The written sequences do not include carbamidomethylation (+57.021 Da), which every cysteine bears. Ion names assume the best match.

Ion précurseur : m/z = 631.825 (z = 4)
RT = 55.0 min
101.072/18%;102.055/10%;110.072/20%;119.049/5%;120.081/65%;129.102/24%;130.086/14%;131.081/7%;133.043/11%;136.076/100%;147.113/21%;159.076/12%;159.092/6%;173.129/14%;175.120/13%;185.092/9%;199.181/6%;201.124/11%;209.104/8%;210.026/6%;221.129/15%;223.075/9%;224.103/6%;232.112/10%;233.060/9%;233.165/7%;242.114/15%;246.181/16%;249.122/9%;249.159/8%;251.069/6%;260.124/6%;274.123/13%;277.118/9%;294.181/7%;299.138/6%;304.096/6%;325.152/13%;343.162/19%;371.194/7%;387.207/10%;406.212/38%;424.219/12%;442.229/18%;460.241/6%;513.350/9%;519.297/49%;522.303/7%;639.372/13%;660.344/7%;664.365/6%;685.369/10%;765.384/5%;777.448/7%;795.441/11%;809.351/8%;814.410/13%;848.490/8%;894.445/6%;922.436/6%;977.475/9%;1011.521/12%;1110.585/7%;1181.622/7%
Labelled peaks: 147.113 y1 +K; 246.181 y2 +V; 406.212 y3 +C; 519.297 y4 +L; 795.441 y6 +YL; 1011.521 y8 +SE; 1110.585 y9 +V; 1181.622 y10 +A; 159.076 b2 +TG; 260.124 b3 +T; 460.241 b5 +TV; 129.102 y1-H2O; 130.086 y1-NH3; 242.114 b3-H2O; 343.162 b4-H2O; 442.229 b5-H2O; 131.081 a2; 173.129 internal TV-CO; 201.124 internal TV; 209.104 internal HA; 221.129 internal TF-CO; 249.122 internal TF; 274.123 internal LC; 277.118 internal FE; 371.194 internal ELQ; 387.207 internal LLC; 101.072 immonium Q; 102.055 immonium E; 110.072 immonium H; 120.081 immonium F; 133.043 immonium C(cam); 136.076 immonium Y
Proposed peptide: TGTTVQTFELQHAVSEYLLCVK
Probability correct: 0.99
Lower-ranked matches: nothing close
PTMs: only the fixed ones; Calculated mass: 2523.2679 Da; Matched intensity: 70%; Backbone bonds with an ion: 11 of 21; Protein match: SUN domain-containing protein 3 (SUN3, Q8TAQ9); Location: 308-329; Taxon: Homo sapiens; Order taken from the database: T1-G2, T4-V5, Q6-H12, S15-E16, Y17-L18

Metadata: Taxonomy: Homo sapiens. Sample conditions: material: ejaculated spermatozoa. Proteins were cut into peptides with trypsin. Peptides were fragmented with HCD.